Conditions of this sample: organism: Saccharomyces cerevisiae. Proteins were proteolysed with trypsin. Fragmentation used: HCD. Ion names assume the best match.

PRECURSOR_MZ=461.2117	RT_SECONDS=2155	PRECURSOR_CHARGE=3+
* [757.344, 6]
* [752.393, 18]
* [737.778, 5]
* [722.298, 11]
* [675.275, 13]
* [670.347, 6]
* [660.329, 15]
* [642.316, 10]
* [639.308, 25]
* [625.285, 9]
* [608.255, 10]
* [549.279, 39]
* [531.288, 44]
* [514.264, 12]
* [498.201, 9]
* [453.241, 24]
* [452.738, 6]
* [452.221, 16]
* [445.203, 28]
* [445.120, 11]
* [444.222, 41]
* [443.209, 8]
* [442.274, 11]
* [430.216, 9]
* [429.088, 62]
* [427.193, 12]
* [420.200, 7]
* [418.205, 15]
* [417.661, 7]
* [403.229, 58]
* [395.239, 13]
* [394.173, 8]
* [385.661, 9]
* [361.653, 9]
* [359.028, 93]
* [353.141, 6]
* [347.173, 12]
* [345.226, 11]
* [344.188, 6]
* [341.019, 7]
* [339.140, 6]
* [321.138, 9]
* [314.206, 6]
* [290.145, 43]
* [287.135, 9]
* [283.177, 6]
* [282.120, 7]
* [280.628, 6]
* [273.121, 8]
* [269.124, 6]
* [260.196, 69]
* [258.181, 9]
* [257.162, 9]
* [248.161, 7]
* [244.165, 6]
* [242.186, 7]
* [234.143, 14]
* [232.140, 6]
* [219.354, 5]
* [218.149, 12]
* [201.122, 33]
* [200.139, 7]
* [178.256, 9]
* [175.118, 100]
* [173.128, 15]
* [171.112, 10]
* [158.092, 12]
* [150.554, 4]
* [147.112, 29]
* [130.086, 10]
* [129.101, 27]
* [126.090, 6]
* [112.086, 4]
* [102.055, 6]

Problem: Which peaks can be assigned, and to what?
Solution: 175.118: y1+ +R, 290.145: y2+ +D, 403.229: y3+ +I, 531.288: y4+ +Q, 660.329: y5+ +E, 200.139: b2+ +KA, 347.173: b3+ +M[+15.9949], 608.255: b5+ +M[+15.9949]N, 722.298: b6+ +N, 361.653: b6++, 158.092: y1-NH3+, 273.121: y2-NH3+, 514.264: y4-NH3+, 642.316: y5-H2O+, 757.344: y6-NH3+, 283.177: b3-CH4SO+, 353.141: b6-NH3++, 417.661: b7-NH3++, 102.055: imm(E), 112.086: imm(R-NH3)

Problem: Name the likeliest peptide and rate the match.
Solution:
* KAM[+15.9949]M[+15.9949]NNEQIDR, high, 99%

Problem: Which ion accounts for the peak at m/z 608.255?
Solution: m/z 608.255 is due to b5+, that is, the first 5 residues (KAMMN), charge 1+.

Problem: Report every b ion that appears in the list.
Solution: b2, b3, b5 and b6.